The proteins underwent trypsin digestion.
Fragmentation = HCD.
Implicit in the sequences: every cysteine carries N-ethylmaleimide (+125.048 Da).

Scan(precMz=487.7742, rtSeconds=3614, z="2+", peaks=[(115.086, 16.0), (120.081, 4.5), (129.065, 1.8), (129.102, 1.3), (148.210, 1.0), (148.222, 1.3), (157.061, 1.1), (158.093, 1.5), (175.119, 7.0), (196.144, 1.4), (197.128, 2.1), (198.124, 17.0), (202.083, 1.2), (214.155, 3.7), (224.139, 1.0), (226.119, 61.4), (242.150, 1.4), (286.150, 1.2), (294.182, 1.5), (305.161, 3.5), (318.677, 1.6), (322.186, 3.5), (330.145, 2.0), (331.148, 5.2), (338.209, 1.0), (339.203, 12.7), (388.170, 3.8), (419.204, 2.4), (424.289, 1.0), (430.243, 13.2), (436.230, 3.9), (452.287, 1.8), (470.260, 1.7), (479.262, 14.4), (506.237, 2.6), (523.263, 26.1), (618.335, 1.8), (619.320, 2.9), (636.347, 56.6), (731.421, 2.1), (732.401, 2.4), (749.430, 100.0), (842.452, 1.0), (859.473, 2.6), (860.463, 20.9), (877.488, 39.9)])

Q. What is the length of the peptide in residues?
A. 8 residues in total.

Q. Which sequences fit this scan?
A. PQILSNFR
Confidence in the match: confident, 99%

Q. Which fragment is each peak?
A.
- immonium F, 120.081
- y1-NH3, 158.093
- y1, 175.119
- a2, 198.124
- internal SN, 202.083
- internal QI-CO, 214.155
- b2, 226.119
- internal QI, 242.150
- y2-NH3, 305.161
- y5^2, 318.677
- y2, 322.186
- b3, 339.203
- y3-NH3, 419.204
- a4, 424.289
- y7-H2O^2, 430.243
- y3, 436.230
- b4, 452.287
- parent-NH3^2, 479.262
- y4-NH3, 506.237
- y4, 523.263
- y5-H2O, 618.335
- y5-NH3, 619.320
- y5, 636.347
- y6-H2O, 731.421
- y6-NH3, 732.401
- y6, 749.430
- y7-H2O, 859.473
- y7-NH3, 860.463
- y7, 877.488

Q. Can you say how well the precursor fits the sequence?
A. theoretical_mz=487.7745; error=-0.7 ppm.

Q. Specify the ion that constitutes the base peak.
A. The peak at m/z 749.430 comes from y6, that is, the last 6 residues (ILSNFR), charge 1+.